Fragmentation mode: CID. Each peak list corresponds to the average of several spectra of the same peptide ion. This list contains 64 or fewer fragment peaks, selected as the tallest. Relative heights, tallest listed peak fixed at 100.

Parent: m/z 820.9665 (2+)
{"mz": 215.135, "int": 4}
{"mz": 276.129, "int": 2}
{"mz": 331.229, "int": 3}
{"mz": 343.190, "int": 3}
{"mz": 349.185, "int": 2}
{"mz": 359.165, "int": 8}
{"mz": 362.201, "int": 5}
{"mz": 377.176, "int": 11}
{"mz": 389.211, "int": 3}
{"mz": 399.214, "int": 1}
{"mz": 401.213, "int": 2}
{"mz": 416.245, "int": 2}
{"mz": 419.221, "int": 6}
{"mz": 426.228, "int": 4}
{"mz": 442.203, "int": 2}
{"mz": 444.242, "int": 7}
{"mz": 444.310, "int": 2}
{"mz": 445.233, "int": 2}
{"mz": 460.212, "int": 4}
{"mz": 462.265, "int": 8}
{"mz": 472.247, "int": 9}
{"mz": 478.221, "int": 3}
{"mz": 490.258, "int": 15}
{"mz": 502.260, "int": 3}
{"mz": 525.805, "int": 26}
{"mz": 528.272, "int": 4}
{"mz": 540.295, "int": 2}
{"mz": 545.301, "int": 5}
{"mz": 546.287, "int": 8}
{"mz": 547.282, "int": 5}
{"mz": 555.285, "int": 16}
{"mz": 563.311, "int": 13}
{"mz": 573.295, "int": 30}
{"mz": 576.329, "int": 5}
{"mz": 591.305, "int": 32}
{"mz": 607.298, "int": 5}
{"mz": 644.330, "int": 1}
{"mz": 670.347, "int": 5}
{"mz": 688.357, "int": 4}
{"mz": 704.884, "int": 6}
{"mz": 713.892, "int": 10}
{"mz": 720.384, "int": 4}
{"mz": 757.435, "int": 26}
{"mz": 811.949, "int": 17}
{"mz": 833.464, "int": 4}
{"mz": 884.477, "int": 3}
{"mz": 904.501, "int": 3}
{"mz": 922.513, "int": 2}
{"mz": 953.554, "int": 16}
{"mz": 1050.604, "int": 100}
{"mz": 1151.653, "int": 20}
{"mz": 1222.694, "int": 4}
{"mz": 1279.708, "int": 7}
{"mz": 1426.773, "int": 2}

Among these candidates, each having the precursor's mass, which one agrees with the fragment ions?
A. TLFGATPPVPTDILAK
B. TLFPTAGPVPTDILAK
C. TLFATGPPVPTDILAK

Option A: TLFGATPPVPTDILAK.

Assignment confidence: secure
Assigned peaks: 215.135 -> b2+ | 276.129 -> internal FGA | 331.229 -> y3+ | 362.201 -> b3+ | 377.176 -> internal FGAT | 389.211 -> internal LFGA | 401.213 -> b4-H2O+ | 419.221 -> b4+ | 444.310 -> y4+ | 462.265 -> a5+ | 472.247 -> b5-H2O+ | 490.258 -> b5+ | 525.805 -> y10++ | 540.295 -> internal PTDIL | 563.311 -> a6+ | 573.295 -> b6-H2O+ | 576.329 -> y11++ | 591.305 -> b6+ | 607.298 -> internal PPVPTD | 670.347 -> b7-H2O+ | 688.357 -> b7+ | 704.884 -> y14-H2O++ | 713.892 -> y14++ | 757.435 -> y7+ | 811.949 -> precursor-H2O++ | 884.477 -> b9+ | 953.554 -> y9+ | 1050.604 -> y10+ | 1151.653 -> y11+ | 1222.694 -> y12+ | 1279.708 -> y13+ | 1426.773 -> y14+